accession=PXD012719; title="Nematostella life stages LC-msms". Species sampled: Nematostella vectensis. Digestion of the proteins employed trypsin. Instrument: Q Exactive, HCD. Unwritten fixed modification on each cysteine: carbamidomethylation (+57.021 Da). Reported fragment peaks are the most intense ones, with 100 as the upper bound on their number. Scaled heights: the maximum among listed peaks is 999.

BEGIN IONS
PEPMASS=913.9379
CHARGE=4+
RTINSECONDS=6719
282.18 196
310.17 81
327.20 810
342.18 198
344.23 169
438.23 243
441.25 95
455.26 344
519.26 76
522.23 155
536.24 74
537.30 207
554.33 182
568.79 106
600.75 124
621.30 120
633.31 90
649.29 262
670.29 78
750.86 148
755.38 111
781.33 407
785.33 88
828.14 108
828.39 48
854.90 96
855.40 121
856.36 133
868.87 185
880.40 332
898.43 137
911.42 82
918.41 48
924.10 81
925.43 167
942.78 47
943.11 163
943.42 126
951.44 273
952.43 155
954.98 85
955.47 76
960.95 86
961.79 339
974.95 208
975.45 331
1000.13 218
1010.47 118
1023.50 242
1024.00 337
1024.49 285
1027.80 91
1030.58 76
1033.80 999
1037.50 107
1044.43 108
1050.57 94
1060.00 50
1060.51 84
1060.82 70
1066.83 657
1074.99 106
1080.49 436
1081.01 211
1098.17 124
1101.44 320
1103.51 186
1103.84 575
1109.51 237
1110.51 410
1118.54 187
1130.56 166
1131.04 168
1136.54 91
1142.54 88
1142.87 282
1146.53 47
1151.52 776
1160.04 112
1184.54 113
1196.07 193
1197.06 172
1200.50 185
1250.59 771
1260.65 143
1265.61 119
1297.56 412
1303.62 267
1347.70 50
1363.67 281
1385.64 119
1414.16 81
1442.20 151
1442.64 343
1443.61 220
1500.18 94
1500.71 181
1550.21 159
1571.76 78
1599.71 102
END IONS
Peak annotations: 522.23 y4; 621.30 y5 +V; 781.33 y6 +C; 880.40 y7 +V; 951.44 y8 +A; 1080.49 y9 +E; 1151.52 y10 +A; 1250.59 y11 +V; 1363.67 y12 +L; 1500.71 y13 +H; 750.86 y13++; 1571.76 y14 +A; 898.43 y16++ +SH; 954.98 y17++ +L; 1023.50 y18++ +H; 1081.01 y19++ +D; 1130.56 y20++ +V; 1196.07 y21++ +M; 1303.62 y23++ +SQ; 942.78 y25+++ +GY; 961.79 y26+++ +G; 1000.13 y27+++ +D; 1550.21 y28++ +T; 1033.80 y28+++; 1066.83 y29+++ +V; 1109.51 y30+++ +Q; 1142.54 y31+++ +V; 327.20 b3 +LNV; 455.26 b4 +Q; 554.33 b5 +V; 310.17 b3-NH3; 438.23 b4-NH3; 537.30 b5-NH3; 1136.54 b21-H2O++; 342.18 int. NVQ; 441.25 int. NVQV; 1024.00 y18++ isotope; 1142.87 y31+++ isotope
Proposed sequence: LNVQVTDGGYSQMVDHLSHAHLVAEAVCVSMER (99%)
Modified residues: only the fixed ones | Elemental formula: C154H246N46O51S3 | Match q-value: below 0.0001 | Source protein: Lipoxygenase domain-containing protein (NEMVEDRAFT_v1g19046, A7T2W7) | Position in protein: 20-52 | Organism: Nematostella vectensis